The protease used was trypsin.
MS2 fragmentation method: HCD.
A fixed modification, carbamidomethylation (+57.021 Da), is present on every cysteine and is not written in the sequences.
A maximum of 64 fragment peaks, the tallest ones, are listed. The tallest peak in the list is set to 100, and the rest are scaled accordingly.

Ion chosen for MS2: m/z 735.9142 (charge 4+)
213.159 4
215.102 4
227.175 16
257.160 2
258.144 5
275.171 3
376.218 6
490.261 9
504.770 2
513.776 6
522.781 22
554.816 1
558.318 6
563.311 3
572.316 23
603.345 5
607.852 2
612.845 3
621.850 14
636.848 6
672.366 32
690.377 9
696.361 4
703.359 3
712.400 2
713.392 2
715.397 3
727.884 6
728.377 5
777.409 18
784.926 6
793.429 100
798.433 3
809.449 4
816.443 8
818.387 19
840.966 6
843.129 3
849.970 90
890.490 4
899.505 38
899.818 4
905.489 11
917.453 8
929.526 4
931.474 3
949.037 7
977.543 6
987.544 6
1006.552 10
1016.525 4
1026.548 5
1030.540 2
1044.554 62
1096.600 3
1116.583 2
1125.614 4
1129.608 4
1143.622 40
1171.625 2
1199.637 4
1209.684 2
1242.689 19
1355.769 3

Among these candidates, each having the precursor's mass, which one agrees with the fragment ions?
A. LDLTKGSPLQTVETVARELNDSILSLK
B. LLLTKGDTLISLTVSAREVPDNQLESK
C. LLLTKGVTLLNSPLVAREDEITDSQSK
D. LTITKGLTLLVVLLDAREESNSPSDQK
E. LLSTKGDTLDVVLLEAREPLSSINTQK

E, sequence LLSTKGDTLDVVLLEAREPLSSINTQK.

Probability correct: 99%
Fragment matches: 275.17: y2+, 376.22: y3+, 490.26: y4+, 603.35: y5+, 690.38: y6+, 777.41: y7+, 890.49: y8+, 987.54: y9+, 1116.58: y10+, 636.85: y11++, 672.37: y12++, 793.43: y14++, 849.97: y15++, 899.51: y16++, 949.04: y17++, 1006.55: y18++, 1199.64: y22++, 905.49: y25+++, 227.18: b2+, 715.40: b7+, 816.44: b8+, 929.53: b9+, 1044.55: b10+, 522.78: b10++, 1143.62: b11+, 572.32: b11++, 1242.69: b12+, 621.85: b12++, 1355.77: b13+, 977.54: b18++, 257.16: y2-H2O+, 258.14: y2-NH3+, 727.88: y13-H2O++, 728.38: y13-NH3++, 840.97: y15-H2O++, 798.43: b8-H2O+, 1026.55: b10-H2O+, 513.78: b10-H2O++, 1125.61: b11-H2O+, 563.31: b11-H2O++, 612.85: b12-H2O++, 213.16: internal VL, 215.10: internal DV